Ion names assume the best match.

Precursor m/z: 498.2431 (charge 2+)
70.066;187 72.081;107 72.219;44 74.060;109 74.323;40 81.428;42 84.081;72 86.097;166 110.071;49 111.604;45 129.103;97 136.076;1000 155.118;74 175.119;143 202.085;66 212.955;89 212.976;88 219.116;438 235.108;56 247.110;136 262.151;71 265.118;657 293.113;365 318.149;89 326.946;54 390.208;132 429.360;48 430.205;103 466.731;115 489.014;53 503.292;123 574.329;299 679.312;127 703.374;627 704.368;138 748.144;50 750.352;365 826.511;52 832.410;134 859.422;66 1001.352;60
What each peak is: 175.119 = y(1); 262.151 = y(2); 390.208 = y(3); 503.292 = y(4); 574.329 = y(5); 703.374 = y(6); 832.410 = y(7); 293.113 = b(2); 265.118 = a(2); 86.097 = Imm-L/I; 136.076 = Imm-Y
Putative peptide: YEEALQSR
Match probability: 99%
Molecular formula: C42H66N12O16
Monoisotopic mass: 994.4720 Da
Precursor mass error: -0.3 ppm
Intensity explained: 55%
Bonds covered: 7 of 7
Source protein: Dual specificity phosphatase 28 (DUSP28, A0A3Q1MH98)
Protein positions: 153-160
Order taken from the database: none

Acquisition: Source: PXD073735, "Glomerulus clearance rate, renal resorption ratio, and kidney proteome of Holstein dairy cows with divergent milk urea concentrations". The sample analysed here came from Bos taurus. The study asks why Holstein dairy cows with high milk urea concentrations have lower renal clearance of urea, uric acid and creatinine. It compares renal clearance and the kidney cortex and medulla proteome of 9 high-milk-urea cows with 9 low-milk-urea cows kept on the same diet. Sample conditions: strain: German Holstein; material: kidney cortex and medulla; medium: total mixed ration, 15% crude protein. Cleaved with trypsin. The data come from Q Exactive HF.